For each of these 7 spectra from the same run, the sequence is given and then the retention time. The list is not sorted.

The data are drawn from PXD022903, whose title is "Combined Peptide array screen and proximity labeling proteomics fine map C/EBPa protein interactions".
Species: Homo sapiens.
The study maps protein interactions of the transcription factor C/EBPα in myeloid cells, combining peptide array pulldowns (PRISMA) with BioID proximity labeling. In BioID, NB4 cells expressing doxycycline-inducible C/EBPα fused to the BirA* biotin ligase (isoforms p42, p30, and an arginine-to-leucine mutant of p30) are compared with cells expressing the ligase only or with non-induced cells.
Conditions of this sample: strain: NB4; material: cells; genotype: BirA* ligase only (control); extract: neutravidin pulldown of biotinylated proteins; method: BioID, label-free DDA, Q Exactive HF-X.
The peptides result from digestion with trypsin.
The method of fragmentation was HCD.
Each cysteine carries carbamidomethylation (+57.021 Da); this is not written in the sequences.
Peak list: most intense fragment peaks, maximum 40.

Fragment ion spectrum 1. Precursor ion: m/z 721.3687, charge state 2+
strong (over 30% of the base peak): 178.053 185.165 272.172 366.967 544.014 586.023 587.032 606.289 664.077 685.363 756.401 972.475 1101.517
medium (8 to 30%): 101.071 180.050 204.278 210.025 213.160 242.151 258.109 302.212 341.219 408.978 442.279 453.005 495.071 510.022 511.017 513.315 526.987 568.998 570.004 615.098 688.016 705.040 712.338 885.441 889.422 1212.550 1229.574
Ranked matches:
1) VIQESEAGDAGLPR, very strong
Peak annotations:
* 101.07 = immonium Q
* 185.17 = a2
* 213.16 = b2
* 242.15 = internal AGL
* 258.11 = internal EAG
* 272.17 = y2
* 341.22 = b3
* 442.28 = y4
* 513.32 = y5
* 606.29 = y12-H2O++
* 685.36 = y7
* 756.40 = y8
* 885.44 = y9
* 972.48 = y10
* 1101.52 = y11
* 1212.55 = y12-NH3
* 1229.57 = y12
RT: 39.3 min

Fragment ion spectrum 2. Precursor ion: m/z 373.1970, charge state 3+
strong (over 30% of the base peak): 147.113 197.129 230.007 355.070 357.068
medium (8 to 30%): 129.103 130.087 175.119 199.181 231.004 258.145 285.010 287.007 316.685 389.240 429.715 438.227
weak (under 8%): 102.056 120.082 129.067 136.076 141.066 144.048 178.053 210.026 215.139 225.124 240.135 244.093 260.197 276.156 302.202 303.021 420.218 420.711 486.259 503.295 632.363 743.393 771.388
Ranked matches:
1) ELNEDKLEK, very strong
Peak annotations:
* 102.06 = a1
* 129.10 = y1-H2O
* 130.09 = y1-NH3
* 147.11 = y1
* 215.14 = a2
* 225.12 = b2-H2O
* 258.15 = y2-H2O
* 276.16 = y2
* 316.69 = y5++
* 389.24 = y3
* 429.72 = y7-NH3++
* 438.23 = y7++
* 486.26 = y8-NH3++
* 632.36 = y5
* 743.39 = y6-H2O
RT: 17.6 min

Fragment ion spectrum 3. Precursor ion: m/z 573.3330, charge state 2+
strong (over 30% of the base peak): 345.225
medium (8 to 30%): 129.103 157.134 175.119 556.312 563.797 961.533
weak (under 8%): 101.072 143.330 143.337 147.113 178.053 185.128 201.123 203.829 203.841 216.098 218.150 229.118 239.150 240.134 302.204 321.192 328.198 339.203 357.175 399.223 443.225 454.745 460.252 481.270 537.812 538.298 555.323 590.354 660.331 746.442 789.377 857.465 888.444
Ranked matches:
1) ALSQGVESVKK, very strong
Peak annotations:
* 101.07 = immonium Q
* 129.10 = y1-H2O
* 147.11 = y1
* 157.13 = a2
* 185.13 = b2
* 481.27 = y9++
* 537.81 = y10++
* 538.30 = b6-H2O
* 556.31 = b6
* 590.35 = y5
* 746.44 = y7
* 961.53 = y9
RT: 14.9 min

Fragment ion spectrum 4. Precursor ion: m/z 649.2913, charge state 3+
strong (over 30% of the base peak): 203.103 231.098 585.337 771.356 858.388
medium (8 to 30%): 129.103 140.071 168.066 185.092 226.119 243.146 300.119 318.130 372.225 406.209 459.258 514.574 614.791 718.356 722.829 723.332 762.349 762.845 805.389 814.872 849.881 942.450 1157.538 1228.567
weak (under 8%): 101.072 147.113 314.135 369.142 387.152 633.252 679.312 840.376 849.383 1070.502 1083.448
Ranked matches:
1) TESSPSEASQHSMQSPQK, very strong
Peak annotations:
* 101.07 = immonium Q
* 129.10 = y1-H2O
* 147.11 = y1
* 185.09 = internal SP
* 203.10 = a2
* 226.12 = internal PQ
* 231.10 = b2
* 300.12 = b3-H2O
* 314.14 = internal PSE
* 318.13 = b3
* 372.23 = y3
* 387.15 = b4-H2O
* 459.26 = y4
* 614.79 = y11++
* 679.31 = y12++
* 718.36 = y6
* 722.83 = y13++
* 723.33 = y13++ 13C
* 762.35 = y14-H2O++
* 762.85 = y14-NH3++
* 771.36 = y14++
* 805.39 = y7
* 814.87 = y15++
* 849.38 = y16-H2O++
* 849.88 = y16-NH3++
* 858.39 = y16++
* 942.45 = y8
* 1070.50 = y9
* 1157.54 = y10
* 1228.57 = y11
RT: 15.0 min

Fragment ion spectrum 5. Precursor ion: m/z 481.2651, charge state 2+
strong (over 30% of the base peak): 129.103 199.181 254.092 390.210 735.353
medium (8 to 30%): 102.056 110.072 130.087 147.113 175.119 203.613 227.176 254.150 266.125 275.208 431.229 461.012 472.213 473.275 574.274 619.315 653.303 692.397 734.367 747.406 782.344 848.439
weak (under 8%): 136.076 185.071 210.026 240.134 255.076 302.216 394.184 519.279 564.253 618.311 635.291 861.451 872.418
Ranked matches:
1) IISEDEKK, very strong
Peak annotations:
* 102.06 = immonium E
* 129.10 = y1-H2O
* 130.09 = y1-NH3
* 147.11 = y1
* 199.18 = a2
* 227.18 = b2
* 275.21 = y2
* 519.28 = y4
* 735.35 = y6
* 848.44 = y7
RT: 8.7 min

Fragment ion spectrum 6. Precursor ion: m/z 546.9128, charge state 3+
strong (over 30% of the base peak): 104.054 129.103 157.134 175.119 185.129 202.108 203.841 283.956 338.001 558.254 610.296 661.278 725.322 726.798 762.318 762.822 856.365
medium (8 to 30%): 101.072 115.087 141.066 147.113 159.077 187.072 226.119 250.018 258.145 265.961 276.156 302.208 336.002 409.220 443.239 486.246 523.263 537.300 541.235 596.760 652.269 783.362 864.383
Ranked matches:
1) GEKNEPQMDSNYAR, very strong
Peak annotations:
* 101.07 = immonium Q
* 104.05 = immonium M
* 159.08 = a2
* 175.12 = y1
* 187.07 = b2
* 409.22 = y3
* 523.26 = y4
* 558.25 = b5
* 596.76 = y10-H2O++
* 610.30 = y5
* 725.32 = y6
* 783.36 = b7
* 856.37 = y7
RT: 18.9 min

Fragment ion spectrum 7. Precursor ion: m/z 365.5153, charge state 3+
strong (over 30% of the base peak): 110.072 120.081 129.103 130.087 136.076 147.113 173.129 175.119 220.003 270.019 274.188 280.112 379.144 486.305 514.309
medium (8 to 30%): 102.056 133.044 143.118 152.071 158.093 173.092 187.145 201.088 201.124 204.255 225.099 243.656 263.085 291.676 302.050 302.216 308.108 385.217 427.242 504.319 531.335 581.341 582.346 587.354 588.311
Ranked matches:
1) CFAETPNKK, very strong
Peak annotations:
* 102.06 = immonium E
* 120.08 = immonium F
* 129.10 = y1-H2O
* 130.09 = y1-NH3
* 133.04 = a1
* 147.11 = y1
* 243.66 = y4++
* 280.11 = a2
* 308.11 = b2
* 379.14 = b3
* 385.22 = y7-H2O++
* 486.31 = y4
* 587.35 = y5
RT: 11.4 min